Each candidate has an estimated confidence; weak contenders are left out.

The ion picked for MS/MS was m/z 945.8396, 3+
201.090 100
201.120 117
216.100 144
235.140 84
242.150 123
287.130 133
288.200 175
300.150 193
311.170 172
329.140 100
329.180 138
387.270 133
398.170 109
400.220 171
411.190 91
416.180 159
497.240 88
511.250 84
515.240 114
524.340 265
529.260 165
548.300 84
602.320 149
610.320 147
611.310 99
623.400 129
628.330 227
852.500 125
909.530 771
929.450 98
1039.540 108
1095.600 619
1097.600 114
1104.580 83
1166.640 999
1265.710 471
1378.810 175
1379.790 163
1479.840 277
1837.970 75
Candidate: LSQAEVIQEGSDVTLVAWGTQVHVIR
Reliability: 0.99
PTMs: none | Calculated monoisotopic mass: 2834.4927 Da | Mass error: +1.5 ppm | Precursor neutral mass: 2834.497 Da | Residues the ladder does not order: L1-S2, I7-E9, G10-V13, T20-Q21, I25-R26
Annotation: 201.120 = b2, 242.150 = internal IQ, 288.200 = y2, 311.170 = b3-H2O, 329.180 = b3, 387.270 = y3, 400.220 = b4, 511.250 = b5-H2O, 524.340 = y4, 529.260 = b5, 548.300 = y9 2+, 610.320 = b6-H2O, 611.310 = b6-NH3, 623.400 = y5, 628.330 = b6, 852.500 = y7, 909.530 = y8, 1039.540 = y19-NH3 2+, 1095.600 = y9, 1104.580 = y20 2+, 1166.640 = y10, 1265.710 = y11, 1378.810 = y12, 1479.840 = y13, 1837.970 = y17

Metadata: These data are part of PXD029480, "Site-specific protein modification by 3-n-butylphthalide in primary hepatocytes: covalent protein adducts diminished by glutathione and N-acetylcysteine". The sample was obtained from Rattus norvegicus. Proteins were digested with trypsin. Acquired on Q Exactive HF-X.